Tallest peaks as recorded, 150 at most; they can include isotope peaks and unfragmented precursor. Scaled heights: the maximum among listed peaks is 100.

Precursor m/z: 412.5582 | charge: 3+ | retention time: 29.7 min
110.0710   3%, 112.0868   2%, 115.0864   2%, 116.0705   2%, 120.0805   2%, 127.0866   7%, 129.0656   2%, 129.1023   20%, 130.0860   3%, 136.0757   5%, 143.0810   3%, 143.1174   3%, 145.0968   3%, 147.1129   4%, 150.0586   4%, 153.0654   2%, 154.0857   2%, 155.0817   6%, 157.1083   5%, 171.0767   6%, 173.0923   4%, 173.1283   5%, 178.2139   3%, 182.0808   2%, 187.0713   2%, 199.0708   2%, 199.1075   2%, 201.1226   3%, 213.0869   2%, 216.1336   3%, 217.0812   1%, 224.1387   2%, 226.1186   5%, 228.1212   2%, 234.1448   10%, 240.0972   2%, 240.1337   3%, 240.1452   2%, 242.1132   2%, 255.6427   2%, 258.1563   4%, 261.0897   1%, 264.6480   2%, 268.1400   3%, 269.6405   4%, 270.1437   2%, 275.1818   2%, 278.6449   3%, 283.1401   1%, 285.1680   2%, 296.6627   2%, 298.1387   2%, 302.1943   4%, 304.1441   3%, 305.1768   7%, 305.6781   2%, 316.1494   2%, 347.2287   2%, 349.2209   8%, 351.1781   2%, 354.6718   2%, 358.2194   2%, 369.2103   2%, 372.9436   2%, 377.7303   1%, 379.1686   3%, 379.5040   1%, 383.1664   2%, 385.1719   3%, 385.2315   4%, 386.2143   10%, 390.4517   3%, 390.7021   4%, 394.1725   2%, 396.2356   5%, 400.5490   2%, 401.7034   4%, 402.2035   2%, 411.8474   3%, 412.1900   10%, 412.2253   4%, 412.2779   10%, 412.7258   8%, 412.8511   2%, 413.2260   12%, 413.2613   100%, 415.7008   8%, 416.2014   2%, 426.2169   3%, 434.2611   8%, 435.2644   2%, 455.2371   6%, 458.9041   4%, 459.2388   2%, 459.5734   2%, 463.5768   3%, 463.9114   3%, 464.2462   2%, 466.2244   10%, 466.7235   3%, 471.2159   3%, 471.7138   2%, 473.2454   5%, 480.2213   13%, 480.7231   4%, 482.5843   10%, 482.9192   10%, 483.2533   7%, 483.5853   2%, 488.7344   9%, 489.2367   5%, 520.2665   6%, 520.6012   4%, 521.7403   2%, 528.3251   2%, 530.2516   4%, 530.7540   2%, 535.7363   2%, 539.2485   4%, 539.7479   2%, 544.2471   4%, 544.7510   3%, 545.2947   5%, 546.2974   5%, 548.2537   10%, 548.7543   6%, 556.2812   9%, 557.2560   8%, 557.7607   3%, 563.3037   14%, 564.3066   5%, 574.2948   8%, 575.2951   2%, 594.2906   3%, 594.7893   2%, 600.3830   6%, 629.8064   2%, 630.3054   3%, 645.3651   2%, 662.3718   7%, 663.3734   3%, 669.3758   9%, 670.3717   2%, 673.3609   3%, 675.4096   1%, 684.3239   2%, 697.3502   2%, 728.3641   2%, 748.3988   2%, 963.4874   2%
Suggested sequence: RTQSTVESLSK - 0.99
PTMs: none
Elemental formula: C50H90N16O20
Share of listed intensity explained: 23%
Bond coverage: 9 of 10
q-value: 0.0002
Residues whose order the peaks leave open: R1-T2
Identified fragments: 112.0868 -> imm. R-NH3, 129.1023 -> y1-H2O, 130.0860 -> y1-NH3, 147.1129 -> y1, 216.1336 -> y2-H2O, 228.1212 -> b4-H2O++, 234.1448 -> y2, 240.1452 -> b2-H2O, 258.1563 -> b2, 278.6449 -> b5-H2O++, 298.1387 -> VES-H2O internal, 316.1494 -> VES internal, 347.2287 -> y3, 358.2194 -> a3, 386.2143 -> b3, 401.7034 -> b7++, 402.2035 -> b7++ iso1, 434.2611 -> y4, 435.2644 -> y4 iso1, 455.2371 -> b4-H2O, 473.2454 -> b4, 545.2947 -> y5-H2O, 546.2974 -> a5, 556.2812 -> b5-H2O, 563.3037 -> y5, 564.3066 -> y5 iso1, 574.2948 -> b5, 575.2951 -> b5 iso1, 645.3651 -> a6, 662.3718 -> y6, 663.3734 -> y6 iso1, 673.3609 -> b6

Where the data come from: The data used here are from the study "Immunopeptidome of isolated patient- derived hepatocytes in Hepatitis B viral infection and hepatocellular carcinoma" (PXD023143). Organism: Homo sapiens. Conditions of this sample: extract: HLA-I bound peptides (immunoprecipitation). A protease was not used on the sample before the peptides were measured. Measured on Orbitrap Fusion Lumos (HCD).